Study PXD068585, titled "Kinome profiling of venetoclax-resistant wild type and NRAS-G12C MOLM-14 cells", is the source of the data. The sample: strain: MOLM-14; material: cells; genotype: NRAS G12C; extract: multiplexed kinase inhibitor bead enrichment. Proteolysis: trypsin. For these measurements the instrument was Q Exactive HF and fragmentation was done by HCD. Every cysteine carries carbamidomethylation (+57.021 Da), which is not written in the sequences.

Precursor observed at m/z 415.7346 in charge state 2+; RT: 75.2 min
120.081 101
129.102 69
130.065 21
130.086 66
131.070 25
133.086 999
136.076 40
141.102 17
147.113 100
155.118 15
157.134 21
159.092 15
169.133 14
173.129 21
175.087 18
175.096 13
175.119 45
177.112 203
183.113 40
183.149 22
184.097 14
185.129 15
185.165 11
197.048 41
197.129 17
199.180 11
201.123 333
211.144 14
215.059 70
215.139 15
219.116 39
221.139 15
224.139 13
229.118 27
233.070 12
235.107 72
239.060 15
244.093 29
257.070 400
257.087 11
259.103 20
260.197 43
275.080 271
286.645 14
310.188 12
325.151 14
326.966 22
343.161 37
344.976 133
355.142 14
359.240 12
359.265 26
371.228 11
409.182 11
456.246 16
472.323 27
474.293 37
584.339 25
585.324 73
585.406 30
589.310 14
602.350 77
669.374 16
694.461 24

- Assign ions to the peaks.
  * 147.11 = y1
* 260.20 = y2
* 359.27 = y3
* 474.29 = y4
* 602.35 = y5
* 229.12 = b2
* 129.10 = y1-H2O
* 130.09 = y1-NH3
* 584.34 = y5-H2O
* 585.32 = y5-NH3
* 201.12 = a2
* 343.16 = internal QDV
* 456.25 = internal LQDV

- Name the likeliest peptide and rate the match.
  {"DLQDVLK": 0.98}

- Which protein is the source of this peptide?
  Dual specificity protein kinase TTK (TTK, P33981), residues 763 to 769 (not unique: other genes encoding it, 1).

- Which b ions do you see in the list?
  b2.

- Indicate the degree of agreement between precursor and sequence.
  The expected m/z is 415.7345, making the error +0.1 ppm.